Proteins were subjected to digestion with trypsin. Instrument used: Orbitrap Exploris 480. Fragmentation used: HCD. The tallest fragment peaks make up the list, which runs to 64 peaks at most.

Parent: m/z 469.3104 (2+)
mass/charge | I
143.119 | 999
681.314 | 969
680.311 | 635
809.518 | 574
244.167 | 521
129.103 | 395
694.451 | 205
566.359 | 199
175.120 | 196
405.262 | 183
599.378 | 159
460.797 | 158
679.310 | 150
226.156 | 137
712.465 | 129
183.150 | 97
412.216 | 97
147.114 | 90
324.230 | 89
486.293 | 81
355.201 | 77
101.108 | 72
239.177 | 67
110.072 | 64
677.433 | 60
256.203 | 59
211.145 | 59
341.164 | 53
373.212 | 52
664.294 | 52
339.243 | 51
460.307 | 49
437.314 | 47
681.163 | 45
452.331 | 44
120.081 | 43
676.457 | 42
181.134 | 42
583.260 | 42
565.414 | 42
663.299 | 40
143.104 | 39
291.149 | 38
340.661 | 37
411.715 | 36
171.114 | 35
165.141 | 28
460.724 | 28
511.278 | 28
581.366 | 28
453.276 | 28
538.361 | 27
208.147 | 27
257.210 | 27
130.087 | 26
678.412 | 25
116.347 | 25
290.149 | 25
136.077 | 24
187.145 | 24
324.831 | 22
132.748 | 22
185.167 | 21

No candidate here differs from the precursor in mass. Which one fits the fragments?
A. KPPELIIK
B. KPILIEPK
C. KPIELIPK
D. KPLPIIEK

Selected: B, KPILIEPK.

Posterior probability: 99%
Fragment ions: a1 101.108, y1-H2O 129.103, y1-NH3 130.087, y1 147.114, b2-H2O 208.147, b2 226.156, y2 244.167, int PIL 324.230, b3 339.243, y3-H2O 355.201, y3 373.212, y7(2+) 405.262, int PILI 437.314, b4 452.331, int LIEP 453.276, parent-H2O(2+) 460.307, parent-NH3(2+) 460.797, y4 486.293, b5 565.414, int PILIE 566.359, y5-H2O 581.366, y5 599.378, b6-NH3 677.433, b6 694.451, y6 712.465, y7 809.518